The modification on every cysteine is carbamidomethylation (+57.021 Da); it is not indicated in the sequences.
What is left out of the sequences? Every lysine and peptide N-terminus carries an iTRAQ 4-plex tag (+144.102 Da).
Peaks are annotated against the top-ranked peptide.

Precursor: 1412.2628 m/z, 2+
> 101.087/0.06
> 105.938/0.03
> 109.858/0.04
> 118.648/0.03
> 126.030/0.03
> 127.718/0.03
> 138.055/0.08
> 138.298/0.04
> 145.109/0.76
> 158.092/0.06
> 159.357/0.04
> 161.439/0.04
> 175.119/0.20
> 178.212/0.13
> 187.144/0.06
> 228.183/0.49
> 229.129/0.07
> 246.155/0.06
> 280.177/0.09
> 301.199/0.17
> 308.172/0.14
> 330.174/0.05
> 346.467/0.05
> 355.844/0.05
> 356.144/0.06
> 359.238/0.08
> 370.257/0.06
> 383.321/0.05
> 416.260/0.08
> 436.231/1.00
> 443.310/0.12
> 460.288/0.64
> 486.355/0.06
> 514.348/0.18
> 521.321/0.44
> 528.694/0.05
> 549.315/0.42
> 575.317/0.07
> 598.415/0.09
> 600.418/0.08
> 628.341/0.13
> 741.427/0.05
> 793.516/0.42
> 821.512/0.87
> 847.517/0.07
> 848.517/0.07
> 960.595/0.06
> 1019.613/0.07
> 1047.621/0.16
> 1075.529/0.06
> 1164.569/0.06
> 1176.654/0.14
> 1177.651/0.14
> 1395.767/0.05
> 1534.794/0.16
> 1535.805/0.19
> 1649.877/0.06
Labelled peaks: {"b(3)": 436.231, "b(5)": 821.512, "cleaved tag": 145.109, "y(4)": 460.288, "a(4)": 521.321, "a(5)": 793.516, "b(4)": 549.315, "y(1)": 175.119, "y(12)+i": 1535.805, "internal-AGLK": 514.348, "b(7)": 1047.621, "y(12)": 1534.794, "b(1)": 308.172, "b(8)+i": 1177.651, "b(8)": 1176.654, "internal-KPEE": 628.341, "internal-GLK": 443.310, "a(1)": 280.177, "y(3)": 359.238, "y(6)+i": 848.517, "a(7)": 1019.613, "y(5)": 575.317, "y(6)": 847.517, "y(2)-NH3": 229.129, "y(2)": 246.155, "y(1)-NH3": 158.092, "internal-PEE": 356.144, "y(7)": 960.595, "internal-KP": 370.257}
Best candidate: YAGLKPEELPTCESLKDTIAR, probability 99%
Modified residues: only the fixed ones; Share of listed intensity explained: 77%; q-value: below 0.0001

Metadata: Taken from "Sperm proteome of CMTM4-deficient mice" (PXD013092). The material is from Mus musculus. Recorded for this sample: material: sperm; itraq mix: Cmtm4 knockout and wild type. Digestion protease: trypsin. Spectra from Q Exactive.